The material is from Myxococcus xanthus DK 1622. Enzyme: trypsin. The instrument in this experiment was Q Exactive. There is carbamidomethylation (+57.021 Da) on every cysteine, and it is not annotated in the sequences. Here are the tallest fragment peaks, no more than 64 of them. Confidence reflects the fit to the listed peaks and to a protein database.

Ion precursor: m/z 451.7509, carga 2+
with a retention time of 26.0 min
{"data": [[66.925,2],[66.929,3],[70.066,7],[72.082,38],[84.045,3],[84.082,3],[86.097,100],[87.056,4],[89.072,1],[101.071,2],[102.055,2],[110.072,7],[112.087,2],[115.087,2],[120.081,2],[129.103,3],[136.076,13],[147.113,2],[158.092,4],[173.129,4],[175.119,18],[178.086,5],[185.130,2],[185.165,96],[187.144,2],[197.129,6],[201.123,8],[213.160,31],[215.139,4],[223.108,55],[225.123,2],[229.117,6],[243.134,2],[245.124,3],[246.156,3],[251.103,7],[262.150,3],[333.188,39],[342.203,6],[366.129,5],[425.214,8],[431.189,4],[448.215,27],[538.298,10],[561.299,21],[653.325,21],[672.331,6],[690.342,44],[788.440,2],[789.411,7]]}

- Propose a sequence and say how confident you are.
  IVEGDTIR [highly likely, 95%]

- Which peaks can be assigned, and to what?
  72.082: immonium V
84.045: immonium E-H2O
86.097: immonium L/I
102.055: immonium E
112.087: immonium R-NH3
158.092: y1-NH3+
175.119: y1+
185.165: a2+
187.144: internal TI-CO
197.129: internal TI-H2O
201.123: internal VE-CO
213.160: b2+
215.139: internal TI
229.117: internal VE
342.203: b3+
561.299: y5+
672.331: y6-H2O+
690.342: y6+
789.411: y7+
Further peaks fit a co-eluting peptide: SYDIYSR, charge 2, m/z 452.21; its peaks: b2+ 251.103, y2+ 262.150, b3+ 366.129, y3+ 425.214, y4+ 538.298, y5+ 653.325